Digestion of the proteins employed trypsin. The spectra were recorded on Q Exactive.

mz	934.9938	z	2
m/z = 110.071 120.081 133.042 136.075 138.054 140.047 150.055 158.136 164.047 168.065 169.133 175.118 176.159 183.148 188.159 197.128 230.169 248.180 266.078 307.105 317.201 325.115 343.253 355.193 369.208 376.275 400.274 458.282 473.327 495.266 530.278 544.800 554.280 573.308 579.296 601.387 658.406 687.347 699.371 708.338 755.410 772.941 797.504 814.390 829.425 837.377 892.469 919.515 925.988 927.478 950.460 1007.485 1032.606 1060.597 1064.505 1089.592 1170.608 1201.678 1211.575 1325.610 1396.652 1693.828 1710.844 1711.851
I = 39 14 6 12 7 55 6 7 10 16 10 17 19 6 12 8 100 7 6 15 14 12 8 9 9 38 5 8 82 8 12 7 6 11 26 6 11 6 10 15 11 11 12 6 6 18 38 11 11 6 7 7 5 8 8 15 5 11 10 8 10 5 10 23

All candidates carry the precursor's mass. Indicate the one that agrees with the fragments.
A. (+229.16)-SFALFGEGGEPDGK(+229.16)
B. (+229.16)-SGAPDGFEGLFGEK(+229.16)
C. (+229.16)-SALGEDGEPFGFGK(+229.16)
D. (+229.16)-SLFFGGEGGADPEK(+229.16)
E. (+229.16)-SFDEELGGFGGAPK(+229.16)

E = (+229.16)-SFDEELGGFGGAPK(+229.16). Matched b and y fragment ions: 2 for A, 2 for B, 2 for C, 2 for D and 16 for E.

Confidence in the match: 99%
Fragment assignments: 376.28 [y1] | 473.33 [y2] | 601.39 [y4] | 658.41 [y5] | 919.52 [y8] | 1032.61 [y9] | 317.20 [b1] | 579.30 [b3] | 708.34 [b4] | 837.38 [b5] | 950.46 [b6] | 1007.49 [b7] | 1064.51 [b8] | 1211.58 [b9] | 1325.61 [b11] | 1396.65 [b12] | 925.99 [precursor-H2O++] | 120.08 [imm F] | 230.17 [intact tag]